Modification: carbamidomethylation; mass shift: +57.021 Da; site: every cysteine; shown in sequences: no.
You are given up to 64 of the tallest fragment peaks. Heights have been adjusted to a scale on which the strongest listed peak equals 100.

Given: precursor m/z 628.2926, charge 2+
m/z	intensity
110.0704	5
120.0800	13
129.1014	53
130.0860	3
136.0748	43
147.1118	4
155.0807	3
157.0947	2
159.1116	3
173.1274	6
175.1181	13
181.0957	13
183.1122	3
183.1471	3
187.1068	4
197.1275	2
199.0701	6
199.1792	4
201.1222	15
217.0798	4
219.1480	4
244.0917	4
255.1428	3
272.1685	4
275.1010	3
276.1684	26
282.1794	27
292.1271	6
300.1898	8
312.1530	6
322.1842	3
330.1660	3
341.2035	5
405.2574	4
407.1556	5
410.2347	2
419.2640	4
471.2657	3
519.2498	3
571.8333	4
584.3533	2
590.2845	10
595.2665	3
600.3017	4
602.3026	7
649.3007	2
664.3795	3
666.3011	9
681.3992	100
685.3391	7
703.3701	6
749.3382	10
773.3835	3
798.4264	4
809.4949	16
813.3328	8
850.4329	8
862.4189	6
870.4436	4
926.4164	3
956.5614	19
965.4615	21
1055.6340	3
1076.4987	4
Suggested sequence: ESLLM[Oxidation]AM[Oxidation]CIR (0.90)
Modifications: oxidation on M5 and oxidation on M7; Molecular formula: C50H90N14O17S3; Error: -5.1 ppm; Observed mass: 1254.571 Da; Order not shown by the fragments: E1-S2, M7-I9
What each peak is: [(175.1181, "y1+ +R"), (595.2665, "y4+ +M[Oxidation]CI"), (666.3011, "y5+ +A"), (813.3328, "y6+ +M[Oxidation]"), (926.4164, "y7+ +L"), (217.0798, "b2+ +ES"), (330.1660, "b3+ +L"), (590.2845, "b5+ +LM[Oxidation]"), (602.3026, "y5-CH4SO+"), (749.3382, "y6-CH4SO+"), (862.4189, "y7-CH4SO+"), (199.0701, "b2-H2O+"), (312.1530, "b3-H2O+")]
Probable co-eluting peptide: LSVFKPIAQPR [z=2] - b2+ 201.1222, y2+ 272.1685, b3+ 300.1898, y4+ 471.2657, y6+ 681.3992, y7+ 809.4949, y8+ 956.5614, y9+ 1055.6340

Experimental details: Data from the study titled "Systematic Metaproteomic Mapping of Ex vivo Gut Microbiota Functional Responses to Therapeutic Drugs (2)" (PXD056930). Sample details: organism: human gut metagenome; material: feces (ex vivo cultured gut microbiota). Cleaved with trypsin. Spectra were recorded on Orbitrap Exploris 480 using HCD fragmentation.